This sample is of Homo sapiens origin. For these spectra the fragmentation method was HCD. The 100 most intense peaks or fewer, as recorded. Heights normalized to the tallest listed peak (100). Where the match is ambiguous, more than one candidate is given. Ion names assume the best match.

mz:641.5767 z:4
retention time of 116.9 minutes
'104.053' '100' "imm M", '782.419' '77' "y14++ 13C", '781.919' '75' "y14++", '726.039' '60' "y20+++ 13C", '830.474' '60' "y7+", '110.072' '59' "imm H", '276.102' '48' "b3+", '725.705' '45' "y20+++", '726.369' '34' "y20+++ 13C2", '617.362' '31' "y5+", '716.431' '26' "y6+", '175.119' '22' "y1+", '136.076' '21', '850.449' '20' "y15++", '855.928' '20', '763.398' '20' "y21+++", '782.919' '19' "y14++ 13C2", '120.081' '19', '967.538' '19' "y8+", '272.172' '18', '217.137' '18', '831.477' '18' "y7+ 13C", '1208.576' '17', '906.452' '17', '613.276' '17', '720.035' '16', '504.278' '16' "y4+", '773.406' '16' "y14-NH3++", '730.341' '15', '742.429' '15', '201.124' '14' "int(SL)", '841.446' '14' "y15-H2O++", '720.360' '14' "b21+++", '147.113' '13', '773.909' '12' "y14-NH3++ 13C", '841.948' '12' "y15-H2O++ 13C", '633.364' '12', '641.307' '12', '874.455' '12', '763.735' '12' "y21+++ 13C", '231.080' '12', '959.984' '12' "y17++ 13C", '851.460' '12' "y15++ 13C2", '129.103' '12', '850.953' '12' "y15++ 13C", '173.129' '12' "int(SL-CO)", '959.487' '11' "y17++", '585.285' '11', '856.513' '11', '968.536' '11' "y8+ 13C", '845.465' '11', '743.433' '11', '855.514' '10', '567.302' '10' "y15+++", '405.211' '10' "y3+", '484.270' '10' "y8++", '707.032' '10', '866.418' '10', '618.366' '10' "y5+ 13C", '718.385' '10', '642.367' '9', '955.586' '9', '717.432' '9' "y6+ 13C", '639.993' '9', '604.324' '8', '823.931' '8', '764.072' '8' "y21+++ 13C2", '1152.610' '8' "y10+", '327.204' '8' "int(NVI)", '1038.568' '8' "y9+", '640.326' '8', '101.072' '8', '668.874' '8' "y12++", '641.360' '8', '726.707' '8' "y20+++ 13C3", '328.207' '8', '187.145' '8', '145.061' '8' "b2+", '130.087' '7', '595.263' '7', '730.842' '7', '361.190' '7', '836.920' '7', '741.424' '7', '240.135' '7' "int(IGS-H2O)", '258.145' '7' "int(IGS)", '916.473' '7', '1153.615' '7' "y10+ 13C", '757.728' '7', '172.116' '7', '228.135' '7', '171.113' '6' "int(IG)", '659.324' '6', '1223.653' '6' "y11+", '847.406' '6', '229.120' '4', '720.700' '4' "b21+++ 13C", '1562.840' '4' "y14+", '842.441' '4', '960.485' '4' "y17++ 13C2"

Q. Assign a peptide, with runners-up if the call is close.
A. SGMIGSLSMHPELANAHNVIVTER
Certainty: 0.99
Close rivals: none

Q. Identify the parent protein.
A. Desmoglein-1 (DSG1, Q02413), residues 931 to 954.

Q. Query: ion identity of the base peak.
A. mz=104.053; ion=imm M; description=the immonium ion of methionine

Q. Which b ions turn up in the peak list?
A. b2, b3 and b21.